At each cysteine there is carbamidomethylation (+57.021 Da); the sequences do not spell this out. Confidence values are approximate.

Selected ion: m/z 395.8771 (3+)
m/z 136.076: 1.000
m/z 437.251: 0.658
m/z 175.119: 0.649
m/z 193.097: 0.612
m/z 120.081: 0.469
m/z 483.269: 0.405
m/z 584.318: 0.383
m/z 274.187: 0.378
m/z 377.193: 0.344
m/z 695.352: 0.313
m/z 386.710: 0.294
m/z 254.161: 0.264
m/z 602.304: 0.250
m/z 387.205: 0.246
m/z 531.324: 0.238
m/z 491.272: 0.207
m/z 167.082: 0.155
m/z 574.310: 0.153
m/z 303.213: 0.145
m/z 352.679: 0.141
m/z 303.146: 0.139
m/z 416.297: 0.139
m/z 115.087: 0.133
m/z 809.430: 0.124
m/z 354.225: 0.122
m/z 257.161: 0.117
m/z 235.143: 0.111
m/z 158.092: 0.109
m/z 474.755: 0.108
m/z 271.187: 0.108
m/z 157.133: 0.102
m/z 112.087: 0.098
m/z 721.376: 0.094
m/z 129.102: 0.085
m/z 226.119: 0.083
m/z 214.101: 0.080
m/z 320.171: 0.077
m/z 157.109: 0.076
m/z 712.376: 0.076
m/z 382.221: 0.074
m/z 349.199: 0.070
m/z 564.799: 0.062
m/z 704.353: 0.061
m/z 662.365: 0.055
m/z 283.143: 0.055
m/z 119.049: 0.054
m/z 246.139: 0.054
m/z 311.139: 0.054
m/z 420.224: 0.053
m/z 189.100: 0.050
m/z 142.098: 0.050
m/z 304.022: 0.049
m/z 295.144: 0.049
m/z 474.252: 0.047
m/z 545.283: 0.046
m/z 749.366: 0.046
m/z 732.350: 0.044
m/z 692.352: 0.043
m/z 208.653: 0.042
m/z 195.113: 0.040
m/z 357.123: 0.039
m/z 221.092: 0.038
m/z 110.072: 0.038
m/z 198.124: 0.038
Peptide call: GYRPQFYVR
Estimated probability: 0.99
Modified residues: none | Elemental formula: C56H80N16O13 | Precursor error: +0.3 ppm | Matched intensity: 71% | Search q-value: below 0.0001 | Species: Helicobacter cinaedi | Residues whose order the peaks leave open: none
Assigned peaks:
ion	m/z
Y immonium	136.076
y3	437.251
y1	175.119
a2	193.097
F immonium	120.081
y7(2+)	483.269
y4	584.318
y2	274.187
b3	377.193
y5-NH3	695.352
internal RP	254.161
b5	602.304
a5	574.310
y6	809.430
y2-NH3	257.161
y1-NH3	158.092
y7-NH3(2+)	474.755
R-NH3 immonium	112.087
a6	721.376
internal PQ	226.119
internal YR	320.171
y1-H2O	157.109
y5	712.376
internal RPQ	382.221
a3	349.199
y8(2+)	564.799
internal FY-CO	283.143
internal FY	311.139
y3-NH3	420.224
b3(2+)	189.100
internal YRPQ	545.283
b6	749.366
b6-NH3	732.350
b2	221.092
internal PQ-CO	198.124

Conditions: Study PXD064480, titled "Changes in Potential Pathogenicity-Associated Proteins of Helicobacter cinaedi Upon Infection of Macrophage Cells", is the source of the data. Biological source: Helicobacter cinaedi CCUG 18818 = ATCC BAA-847. Experimental condition: strain: ATCC BAA-847. Digested with trypsin. Spectra were acquired on Q Exactive HF.